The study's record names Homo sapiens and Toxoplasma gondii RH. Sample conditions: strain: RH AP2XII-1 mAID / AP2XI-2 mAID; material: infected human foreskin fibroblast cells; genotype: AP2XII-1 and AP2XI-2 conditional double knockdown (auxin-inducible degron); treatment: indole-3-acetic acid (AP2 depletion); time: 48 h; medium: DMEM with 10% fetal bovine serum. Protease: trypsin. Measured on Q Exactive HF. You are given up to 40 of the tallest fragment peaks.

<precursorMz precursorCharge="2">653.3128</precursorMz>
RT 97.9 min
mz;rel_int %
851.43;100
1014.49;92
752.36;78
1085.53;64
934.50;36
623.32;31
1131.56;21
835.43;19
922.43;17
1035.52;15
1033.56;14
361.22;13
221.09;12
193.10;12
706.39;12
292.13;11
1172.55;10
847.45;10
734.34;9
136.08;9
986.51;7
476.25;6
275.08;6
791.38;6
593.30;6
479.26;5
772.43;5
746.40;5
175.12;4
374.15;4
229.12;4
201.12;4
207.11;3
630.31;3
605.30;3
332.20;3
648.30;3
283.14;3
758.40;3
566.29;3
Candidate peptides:
1. GYAYVEFDSVR (confidence 99%)
Modifications: none | Molecular formula: C60H84N14O19 | Calculated mass: 1304.6037 Da | Precursor mass error: +5.6 ppm | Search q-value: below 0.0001 | Source protein: RNA recognition motif domain-containing protein (BN1205_108070, B9PZ61) | Residues: 49-59 | Observed mass: 1304.611 Da | Order not shown by the fragments: G1-Y2, S9-V10
Interpreted peaks: y1+ +R (175.12), y3+ +SV (361.22), y4+ +D (476.25), y5+ +F (623.32), y6+ +E (752.36), y7+ +V (851.43), y8+ +Y (1014.49), y9+ +A (1085.53), b2+ +GY (221.09), b3+ +A (292.13), y5-H2O+ (605.30), y6-H2O+ (734.34), a2+ (193.10), int(VE-CO) (201.12), int(VE) (229.12), immonium Y (136.08)